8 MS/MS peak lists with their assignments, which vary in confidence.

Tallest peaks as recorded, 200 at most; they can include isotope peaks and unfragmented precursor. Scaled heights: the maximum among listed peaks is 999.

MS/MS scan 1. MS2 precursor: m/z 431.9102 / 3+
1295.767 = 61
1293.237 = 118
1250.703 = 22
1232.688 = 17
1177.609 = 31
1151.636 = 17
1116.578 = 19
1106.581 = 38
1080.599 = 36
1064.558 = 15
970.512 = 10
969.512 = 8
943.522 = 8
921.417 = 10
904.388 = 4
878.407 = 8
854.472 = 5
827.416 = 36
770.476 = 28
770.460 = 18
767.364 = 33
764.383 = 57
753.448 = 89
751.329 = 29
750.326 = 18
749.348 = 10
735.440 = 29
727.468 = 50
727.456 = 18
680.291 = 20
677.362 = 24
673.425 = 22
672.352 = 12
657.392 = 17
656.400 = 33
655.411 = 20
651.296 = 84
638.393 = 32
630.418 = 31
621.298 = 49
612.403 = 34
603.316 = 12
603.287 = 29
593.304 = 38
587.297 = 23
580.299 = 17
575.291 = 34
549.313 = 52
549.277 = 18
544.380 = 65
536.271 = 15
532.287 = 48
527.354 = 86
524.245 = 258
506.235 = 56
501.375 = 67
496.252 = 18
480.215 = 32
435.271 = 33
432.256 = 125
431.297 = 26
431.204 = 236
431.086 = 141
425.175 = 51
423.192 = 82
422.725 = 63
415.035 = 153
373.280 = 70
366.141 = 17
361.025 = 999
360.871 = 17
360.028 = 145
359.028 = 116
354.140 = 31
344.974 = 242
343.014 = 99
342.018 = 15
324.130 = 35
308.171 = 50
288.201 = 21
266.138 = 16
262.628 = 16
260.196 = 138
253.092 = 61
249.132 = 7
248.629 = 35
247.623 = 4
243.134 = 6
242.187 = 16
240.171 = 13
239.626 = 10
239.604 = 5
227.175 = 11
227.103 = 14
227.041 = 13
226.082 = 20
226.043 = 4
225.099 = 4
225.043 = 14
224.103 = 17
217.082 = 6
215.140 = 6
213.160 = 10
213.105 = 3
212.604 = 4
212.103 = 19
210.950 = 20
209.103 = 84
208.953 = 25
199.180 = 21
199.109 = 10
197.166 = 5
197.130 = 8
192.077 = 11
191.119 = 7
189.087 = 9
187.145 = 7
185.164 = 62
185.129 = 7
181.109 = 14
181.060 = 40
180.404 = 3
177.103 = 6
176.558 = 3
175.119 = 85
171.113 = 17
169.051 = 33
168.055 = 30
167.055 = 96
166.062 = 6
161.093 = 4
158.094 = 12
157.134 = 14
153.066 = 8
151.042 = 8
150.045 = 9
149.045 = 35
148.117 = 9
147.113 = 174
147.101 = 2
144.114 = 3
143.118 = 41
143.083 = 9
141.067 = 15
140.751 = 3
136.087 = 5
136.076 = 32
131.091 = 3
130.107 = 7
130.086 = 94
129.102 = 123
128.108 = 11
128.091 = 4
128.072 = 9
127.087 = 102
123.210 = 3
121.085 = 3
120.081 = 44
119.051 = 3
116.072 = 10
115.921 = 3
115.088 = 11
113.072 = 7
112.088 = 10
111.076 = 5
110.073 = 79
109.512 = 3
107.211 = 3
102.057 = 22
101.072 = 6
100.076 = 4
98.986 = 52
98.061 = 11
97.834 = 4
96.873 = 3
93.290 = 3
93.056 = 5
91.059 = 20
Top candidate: VAHDTPEK[Carbamyl]ILK
Reliability: strong, 90%
Modified residues: carbamylation on K8
Annotated peaks: 110.073: H immonium, 111.076: H immonium isotope, 129.102: y1-H2O, 130.086: y1-NH3, 130.107: y1-H2O isotope, 131.091: y1-NH3 isotope, 143.118: a2, 147.113: y1, 148.117: y1 isotope, 171.113: b2, 187.145: y3²⁺, 212.103: b4²⁺, 212.604: b4²⁺ isotope, 242.187: y2-H2O, 260.196: y2, 262.628: b5²⁺, 308.171: b3, 324.130: internal AHD, 354.140: internal HDT, 373.280: y3, 425.175: internal AHDT, 496.252: a5, 506.235: b5-H2O, 524.245: b5, 527.354: y4-NH3, 544.380: y4, 593.304: a6, 603.287: b6-H2O, 621.298: b6, 655.411: y5-H2O, 656.400: y5-NH3, 673.425: y5, 753.448: y6-NH3, 770.476: y6, 1106.581: y9-NH3, 1177.609: y10-NH3

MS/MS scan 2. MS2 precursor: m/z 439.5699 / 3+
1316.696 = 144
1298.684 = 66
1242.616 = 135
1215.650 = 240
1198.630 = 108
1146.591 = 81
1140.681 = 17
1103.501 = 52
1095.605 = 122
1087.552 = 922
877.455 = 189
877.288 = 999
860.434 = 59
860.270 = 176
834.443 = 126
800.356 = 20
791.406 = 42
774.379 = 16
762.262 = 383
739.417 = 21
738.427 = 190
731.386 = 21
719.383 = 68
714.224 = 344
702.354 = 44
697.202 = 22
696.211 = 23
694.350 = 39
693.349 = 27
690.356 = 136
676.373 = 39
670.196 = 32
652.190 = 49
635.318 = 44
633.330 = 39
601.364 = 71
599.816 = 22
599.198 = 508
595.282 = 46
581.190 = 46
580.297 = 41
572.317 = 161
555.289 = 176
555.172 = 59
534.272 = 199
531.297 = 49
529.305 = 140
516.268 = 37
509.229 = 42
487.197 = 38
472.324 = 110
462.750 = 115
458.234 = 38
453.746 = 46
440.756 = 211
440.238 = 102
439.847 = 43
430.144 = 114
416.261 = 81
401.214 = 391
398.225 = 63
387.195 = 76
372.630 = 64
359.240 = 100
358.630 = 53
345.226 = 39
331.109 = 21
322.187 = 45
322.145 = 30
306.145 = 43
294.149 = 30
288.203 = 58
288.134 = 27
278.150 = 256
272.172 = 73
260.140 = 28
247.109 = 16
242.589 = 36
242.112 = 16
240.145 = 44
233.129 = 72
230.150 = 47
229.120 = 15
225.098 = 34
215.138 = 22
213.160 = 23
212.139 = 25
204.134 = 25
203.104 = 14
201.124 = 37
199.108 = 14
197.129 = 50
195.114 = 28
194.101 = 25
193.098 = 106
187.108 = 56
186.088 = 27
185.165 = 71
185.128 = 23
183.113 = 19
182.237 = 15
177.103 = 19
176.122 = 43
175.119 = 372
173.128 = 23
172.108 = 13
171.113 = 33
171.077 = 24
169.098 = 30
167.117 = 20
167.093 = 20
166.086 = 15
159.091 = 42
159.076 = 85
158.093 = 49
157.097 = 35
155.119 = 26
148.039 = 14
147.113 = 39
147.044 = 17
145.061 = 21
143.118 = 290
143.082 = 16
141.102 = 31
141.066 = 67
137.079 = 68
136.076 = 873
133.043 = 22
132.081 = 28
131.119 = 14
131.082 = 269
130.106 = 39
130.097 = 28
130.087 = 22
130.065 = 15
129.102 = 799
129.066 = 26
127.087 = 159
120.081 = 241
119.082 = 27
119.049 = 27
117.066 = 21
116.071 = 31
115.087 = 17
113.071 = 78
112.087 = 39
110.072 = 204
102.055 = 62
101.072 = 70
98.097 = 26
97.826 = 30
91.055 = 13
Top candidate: TKYE[Carbamidomethyl]HELALR
Reliability: weak, 45%
Next best: TKYEH[Carbamidomethyl]ELALR, very weak, 25%
Too few site-determining ions to place the modification firmly.
Annotated peaks, assuming the first: 102.055: E immonium, 110.072: H immonium, 112.087: R-NH3 immonium, 136.076: Y immonium, 137.079: Y immonium isotope, 158.093: y1-NH3, 175.119: y1, 176.122: y1 isotope, 212.139: b2-H2O, 230.150: b2, 288.203: y2, 359.240: y3, 453.746: y7-H2O²⁺, 462.750: y7²⁺, 472.324: y4, 487.197: internal YE[Carbamidomethyl]H, 599.816: y9-NH3²⁺, 601.364: y5, 738.427: y6, 1087.552: y8, 1198.630: y9-NH3, 1215.650: y9, 1316.696: parent

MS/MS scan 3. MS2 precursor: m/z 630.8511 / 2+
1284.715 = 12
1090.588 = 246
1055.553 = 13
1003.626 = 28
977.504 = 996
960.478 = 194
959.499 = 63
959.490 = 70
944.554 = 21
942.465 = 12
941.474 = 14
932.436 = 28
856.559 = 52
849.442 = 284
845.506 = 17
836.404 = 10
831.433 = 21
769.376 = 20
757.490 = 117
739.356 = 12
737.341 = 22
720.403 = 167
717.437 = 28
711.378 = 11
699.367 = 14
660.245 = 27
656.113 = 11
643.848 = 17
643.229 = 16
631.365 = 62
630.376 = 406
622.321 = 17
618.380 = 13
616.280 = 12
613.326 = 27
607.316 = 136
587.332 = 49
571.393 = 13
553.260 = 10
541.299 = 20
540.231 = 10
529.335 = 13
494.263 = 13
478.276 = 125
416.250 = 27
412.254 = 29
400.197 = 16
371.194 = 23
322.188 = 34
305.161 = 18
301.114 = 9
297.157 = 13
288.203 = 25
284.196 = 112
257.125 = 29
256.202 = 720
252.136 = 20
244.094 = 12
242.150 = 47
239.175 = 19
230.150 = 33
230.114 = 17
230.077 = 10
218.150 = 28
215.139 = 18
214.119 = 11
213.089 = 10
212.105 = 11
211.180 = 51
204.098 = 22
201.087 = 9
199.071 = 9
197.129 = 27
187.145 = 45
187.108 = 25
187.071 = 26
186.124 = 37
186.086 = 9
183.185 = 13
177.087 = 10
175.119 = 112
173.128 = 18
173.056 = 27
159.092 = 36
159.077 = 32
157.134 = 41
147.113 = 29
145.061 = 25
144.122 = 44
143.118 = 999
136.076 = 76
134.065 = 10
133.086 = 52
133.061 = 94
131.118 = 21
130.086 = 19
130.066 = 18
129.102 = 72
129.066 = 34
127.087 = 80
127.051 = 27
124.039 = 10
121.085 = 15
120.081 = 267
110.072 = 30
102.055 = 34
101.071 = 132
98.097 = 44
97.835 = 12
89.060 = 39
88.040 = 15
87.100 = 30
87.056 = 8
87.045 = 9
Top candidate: [Carbamidomethyl]-IIQELEGVFR
Reliability: strong, 85%
Modified residues: carbamidomethylation on the N-terminus
Annotated peaks: 101.071: Q immonium, 102.055: E immonium, 120.081: F immonium, 121.085: F immonium isotope, 143.118: a1, 144.122: a1 isotope, 159.077: internal EG-CO, 175.119: y1, 187.071: internal EG, 242.150: internal IQ, 256.202: a2, 284.196: b2, 305.161: y2-NH3, 322.188: y2, 371.194: internal IQE, 412.254: b3, 478.276: y4, 541.299: b4, 607.316: y5, 720.403: y6, 831.433: y7-H2O, 849.442: y7, 959.499: y8-H2O, 960.478: y8-NH3, 977.504: y8, 1090.588: y9

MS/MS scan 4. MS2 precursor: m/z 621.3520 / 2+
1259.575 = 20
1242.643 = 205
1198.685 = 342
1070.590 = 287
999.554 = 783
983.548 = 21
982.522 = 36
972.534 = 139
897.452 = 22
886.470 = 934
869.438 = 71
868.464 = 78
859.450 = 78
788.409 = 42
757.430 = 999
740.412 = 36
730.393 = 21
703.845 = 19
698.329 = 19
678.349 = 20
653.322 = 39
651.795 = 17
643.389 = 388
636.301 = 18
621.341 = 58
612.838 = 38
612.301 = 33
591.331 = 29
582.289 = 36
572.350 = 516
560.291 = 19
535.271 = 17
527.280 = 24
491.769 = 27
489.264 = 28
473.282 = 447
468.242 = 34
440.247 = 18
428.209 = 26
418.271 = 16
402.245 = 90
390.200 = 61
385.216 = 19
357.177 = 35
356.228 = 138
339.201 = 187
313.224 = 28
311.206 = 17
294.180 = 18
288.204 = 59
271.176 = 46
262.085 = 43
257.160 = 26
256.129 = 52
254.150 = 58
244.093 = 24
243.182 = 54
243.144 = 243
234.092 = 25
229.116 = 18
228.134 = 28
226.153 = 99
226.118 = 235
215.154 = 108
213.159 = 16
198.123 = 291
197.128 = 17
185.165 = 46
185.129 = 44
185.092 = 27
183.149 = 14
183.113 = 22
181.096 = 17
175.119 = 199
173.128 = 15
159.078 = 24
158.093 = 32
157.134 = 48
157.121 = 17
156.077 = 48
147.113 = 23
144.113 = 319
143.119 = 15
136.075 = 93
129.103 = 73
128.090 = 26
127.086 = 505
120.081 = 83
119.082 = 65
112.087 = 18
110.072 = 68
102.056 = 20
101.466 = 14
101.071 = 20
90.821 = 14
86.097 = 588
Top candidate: K[Carbamyl]ALENAVANLR
Reliability: strong, 90%
Modified residues: carbamylation on K1
Annotated peaks: 86.097: L/I immonium, 102.056: E immonium, 112.087: R-NH3 immonium, 144.113: a1, 157.134: internal AL-CO, 158.093: y1-NH3, 175.119: y1, 185.129: internal AL, 226.118: b2-NH3, 228.134: internal NL, 243.144: b2, 244.093: internal EN, 271.176: y2-NH3, 288.204: y2, 339.201: b3-NH3, 356.228: b3, 357.177: internal LEN, 385.216: b7²⁺, 402.245: y3, 428.209: internal ALEN, 468.242: b4-NH3, 473.282: y4, 491.769: y9-NH3²⁺, 572.350: y5, 582.289: b5-NH3, 612.838: parent-NH3²⁺, 643.389: y6, 653.322: b6-NH3, 757.430: y7, 868.464: y8-H2O, 869.438: y8-NH3, 886.470: y8, 982.522: y9-NH3, 999.554: y9, 1070.590: y10

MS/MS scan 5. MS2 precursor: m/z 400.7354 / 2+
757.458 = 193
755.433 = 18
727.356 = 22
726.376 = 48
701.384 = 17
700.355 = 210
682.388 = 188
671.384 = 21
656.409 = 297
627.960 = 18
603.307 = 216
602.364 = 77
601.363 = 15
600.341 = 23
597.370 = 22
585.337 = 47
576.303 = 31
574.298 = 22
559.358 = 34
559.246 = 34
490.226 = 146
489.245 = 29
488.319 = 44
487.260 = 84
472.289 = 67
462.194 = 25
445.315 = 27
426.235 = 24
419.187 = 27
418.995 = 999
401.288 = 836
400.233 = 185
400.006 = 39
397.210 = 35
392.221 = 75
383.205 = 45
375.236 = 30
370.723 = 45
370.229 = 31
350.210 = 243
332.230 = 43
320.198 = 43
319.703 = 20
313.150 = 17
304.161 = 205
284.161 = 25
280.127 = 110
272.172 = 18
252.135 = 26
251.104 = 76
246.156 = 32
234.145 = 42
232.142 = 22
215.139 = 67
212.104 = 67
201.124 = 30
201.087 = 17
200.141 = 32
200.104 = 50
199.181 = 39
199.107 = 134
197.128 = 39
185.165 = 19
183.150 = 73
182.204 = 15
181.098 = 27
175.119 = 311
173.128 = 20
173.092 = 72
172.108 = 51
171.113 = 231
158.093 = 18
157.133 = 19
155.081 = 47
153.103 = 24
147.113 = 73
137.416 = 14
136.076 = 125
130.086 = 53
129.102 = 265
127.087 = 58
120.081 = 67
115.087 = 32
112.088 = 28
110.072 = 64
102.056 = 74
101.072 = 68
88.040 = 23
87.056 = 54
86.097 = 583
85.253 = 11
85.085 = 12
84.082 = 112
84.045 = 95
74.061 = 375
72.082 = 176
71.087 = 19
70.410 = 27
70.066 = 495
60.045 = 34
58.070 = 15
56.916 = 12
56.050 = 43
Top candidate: TPNLGK[Carbamyl]K
Reliability: moderate, 70%
Annotated peaks: 70.066: P immonium, 74.061: a1, 84.082: K-NH3 immonium, 85.085: K-NH3 immonium isotope, 86.097: L/I immonium, 87.056: N immonium, 129.102: y1-H2O, 130.086: y1-NH3, 147.113: y1, 171.113: a2, 181.098: b2-H2O, 199.107: b2, 313.150: b3, 350.210: y6²⁺, 375.236: y3, 392.221: parent-NH3²⁺, 426.235: b4, 488.319: y4, 585.337: y5-NH3, 602.364: y5, 682.388: y6-NH3

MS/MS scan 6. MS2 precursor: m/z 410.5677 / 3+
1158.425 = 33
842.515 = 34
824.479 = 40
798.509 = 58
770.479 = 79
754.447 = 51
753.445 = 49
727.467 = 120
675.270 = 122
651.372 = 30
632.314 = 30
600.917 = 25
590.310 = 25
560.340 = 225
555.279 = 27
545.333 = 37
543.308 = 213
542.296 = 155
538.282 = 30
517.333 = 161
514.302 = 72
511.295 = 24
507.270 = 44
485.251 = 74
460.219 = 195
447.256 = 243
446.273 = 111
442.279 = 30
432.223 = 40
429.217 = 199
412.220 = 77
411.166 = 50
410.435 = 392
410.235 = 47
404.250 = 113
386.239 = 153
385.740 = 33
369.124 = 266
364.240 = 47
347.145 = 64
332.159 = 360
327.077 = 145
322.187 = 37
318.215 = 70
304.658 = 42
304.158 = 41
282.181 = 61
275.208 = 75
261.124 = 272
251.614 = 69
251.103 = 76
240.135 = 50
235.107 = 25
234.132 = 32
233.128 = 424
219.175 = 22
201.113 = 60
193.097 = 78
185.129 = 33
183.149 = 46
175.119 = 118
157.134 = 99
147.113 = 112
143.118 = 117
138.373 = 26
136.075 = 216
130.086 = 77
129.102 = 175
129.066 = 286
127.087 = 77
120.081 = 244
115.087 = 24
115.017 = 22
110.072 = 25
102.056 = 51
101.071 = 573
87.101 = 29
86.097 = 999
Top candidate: GAPYAPLLEK[Carbamyl]K
Reliability: moderate, 75%
Annotated peaks: 86.097: L/I immonium, 87.101: L/I immonium isotope, 101.071: a2, 102.056: E immonium, 129.066: b2, 129.102: y1-H2O, 130.086: y1-NH3, 136.075: Y immonium, 147.113: y1, 233.128: internal PY-CO, 234.132: internal PY-CO isotope, 235.107: internal YA, 261.124: internal PY, 282.181: internal APL, 318.215: y2, 332.159: internal APY, 385.740: y6²⁺, 429.217: internal PYAP, 432.223: a5, 447.256: y3, 460.219: b5, 542.296: b10²⁺, 560.340: y4, 753.445: y6-NH3, 770.479: y6

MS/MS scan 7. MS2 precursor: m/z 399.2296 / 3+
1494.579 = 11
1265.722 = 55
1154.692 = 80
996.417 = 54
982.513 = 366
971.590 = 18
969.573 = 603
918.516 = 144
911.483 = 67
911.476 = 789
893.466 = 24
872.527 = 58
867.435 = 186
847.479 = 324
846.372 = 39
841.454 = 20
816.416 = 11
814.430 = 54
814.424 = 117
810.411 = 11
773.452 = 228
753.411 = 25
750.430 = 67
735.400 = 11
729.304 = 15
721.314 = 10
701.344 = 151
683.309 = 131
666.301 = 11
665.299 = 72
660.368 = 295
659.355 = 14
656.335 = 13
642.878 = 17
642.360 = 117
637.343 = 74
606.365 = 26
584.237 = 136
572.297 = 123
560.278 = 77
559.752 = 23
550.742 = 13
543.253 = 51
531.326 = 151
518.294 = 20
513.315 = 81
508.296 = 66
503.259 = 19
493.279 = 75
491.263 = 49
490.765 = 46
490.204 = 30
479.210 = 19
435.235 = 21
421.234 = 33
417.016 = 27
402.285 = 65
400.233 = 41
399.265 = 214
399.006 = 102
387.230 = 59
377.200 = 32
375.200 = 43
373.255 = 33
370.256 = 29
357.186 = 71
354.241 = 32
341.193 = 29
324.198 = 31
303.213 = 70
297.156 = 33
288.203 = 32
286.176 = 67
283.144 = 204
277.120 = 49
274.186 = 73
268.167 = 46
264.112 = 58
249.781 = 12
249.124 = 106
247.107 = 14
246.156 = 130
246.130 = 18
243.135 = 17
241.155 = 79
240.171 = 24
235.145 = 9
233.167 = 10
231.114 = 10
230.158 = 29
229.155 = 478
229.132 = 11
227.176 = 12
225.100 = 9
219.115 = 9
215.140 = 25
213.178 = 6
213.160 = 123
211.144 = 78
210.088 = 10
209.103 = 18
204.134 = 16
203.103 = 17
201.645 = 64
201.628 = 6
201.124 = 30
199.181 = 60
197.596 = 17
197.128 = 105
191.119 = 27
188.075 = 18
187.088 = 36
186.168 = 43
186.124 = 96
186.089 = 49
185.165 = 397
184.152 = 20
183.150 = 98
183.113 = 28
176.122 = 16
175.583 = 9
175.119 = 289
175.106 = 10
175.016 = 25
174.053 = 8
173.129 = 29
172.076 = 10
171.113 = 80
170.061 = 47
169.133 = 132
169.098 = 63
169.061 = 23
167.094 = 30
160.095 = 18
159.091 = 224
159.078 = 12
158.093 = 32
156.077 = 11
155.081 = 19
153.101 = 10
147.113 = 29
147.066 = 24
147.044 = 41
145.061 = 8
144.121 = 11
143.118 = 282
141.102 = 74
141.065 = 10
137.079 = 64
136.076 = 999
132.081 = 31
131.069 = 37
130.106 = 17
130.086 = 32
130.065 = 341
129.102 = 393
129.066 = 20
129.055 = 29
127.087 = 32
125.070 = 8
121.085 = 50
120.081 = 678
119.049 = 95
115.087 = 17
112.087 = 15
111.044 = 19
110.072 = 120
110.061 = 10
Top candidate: IVAPLEHM[Oxidation]LR picked at isotope +1
Reliability: very strong, 98%
Modified residues: oxidation on M8
Annotated peaks: 110.072: H immonium, 112.087: R-NH3 immonium, 158.093: y1-NH3, 175.119: y1, 176.122: y1 isotope, 185.165: a2, 186.168: a2 isotope, 213.160: b2, 268.167: internal VAP, 288.203: y2, 435.235: y3, 508.296: y4-CH4SO, 572.297: y4, 637.343: y5-CH4SO, 701.344: y5, 750.430: y6-CH4SO, 814.424: y6, 847.479: y7-CH4SO, 893.466: y7-H2O, 911.476: y7, 918.516: y8-CH4SO, 982.513: y8

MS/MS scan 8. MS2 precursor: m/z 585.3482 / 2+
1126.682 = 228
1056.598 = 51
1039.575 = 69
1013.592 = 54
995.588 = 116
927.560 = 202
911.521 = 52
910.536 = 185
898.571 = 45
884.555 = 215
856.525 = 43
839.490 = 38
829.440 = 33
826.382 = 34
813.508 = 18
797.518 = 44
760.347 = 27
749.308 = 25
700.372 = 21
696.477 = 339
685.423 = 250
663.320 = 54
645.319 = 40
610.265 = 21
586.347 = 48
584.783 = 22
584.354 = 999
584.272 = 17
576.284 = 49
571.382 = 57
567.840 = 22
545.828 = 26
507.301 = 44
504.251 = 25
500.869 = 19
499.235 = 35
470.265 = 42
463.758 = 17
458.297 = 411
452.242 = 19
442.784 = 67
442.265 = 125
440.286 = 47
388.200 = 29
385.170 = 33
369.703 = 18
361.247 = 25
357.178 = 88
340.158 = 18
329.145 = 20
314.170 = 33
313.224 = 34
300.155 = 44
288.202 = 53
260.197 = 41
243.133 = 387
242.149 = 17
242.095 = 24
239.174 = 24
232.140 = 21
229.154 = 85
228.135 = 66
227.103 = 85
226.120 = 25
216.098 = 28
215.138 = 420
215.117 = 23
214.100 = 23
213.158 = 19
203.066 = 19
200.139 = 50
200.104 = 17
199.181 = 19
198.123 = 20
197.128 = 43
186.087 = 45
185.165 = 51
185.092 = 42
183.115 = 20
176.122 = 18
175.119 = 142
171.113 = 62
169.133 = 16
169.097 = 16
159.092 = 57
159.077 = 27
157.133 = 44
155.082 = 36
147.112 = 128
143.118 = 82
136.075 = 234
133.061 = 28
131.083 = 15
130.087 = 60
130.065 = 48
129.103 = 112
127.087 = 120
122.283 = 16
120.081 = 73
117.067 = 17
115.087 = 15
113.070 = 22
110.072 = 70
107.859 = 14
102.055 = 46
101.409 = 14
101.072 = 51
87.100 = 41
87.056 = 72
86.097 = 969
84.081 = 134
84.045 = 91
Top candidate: IEAK[Carbamyl]NLPTLK
Reliability: strong, 90%
Modified residues: carbamylation on K4
Annotated peaks: 84.045: E-H2O immonium, 84.081: K-NH3 immonium, 86.097: L/I immonium, 87.056: N immonium, 87.100: L/I immonium isotope, 102.055: E immonium, 129.103: y1-H2O, 130.087: y1-NH3, 147.112: y1, 200.139: internal NL-CO, 215.138: a2, 228.135: internal NL, 243.133: b2, 260.197: y2, 300.155: b5²⁺, 314.170: b3, 361.247: y3, 440.286: y4-H2O, 458.297: y4, 571.382: y5, 685.423: y6, 839.490: y7-NH3, 856.525: y7, 910.536: y8-NH3, 927.560: y8, 1039.575: y9-NH3, 1056.598: y9

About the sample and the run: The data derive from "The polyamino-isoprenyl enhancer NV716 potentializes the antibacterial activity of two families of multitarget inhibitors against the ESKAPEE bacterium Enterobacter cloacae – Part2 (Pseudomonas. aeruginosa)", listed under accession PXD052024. Sample from Pseudomonas aeruginosa BWHPSA046. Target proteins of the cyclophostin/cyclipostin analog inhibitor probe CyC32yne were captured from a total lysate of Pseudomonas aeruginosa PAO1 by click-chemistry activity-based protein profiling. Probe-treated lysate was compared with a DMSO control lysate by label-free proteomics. The digestion used trypsin. Tandem mass spectra were obtained on Q Exactive Plus. The peak lists were processed by MaxQuant, which moves fragments of known charge to their 1+ m/z.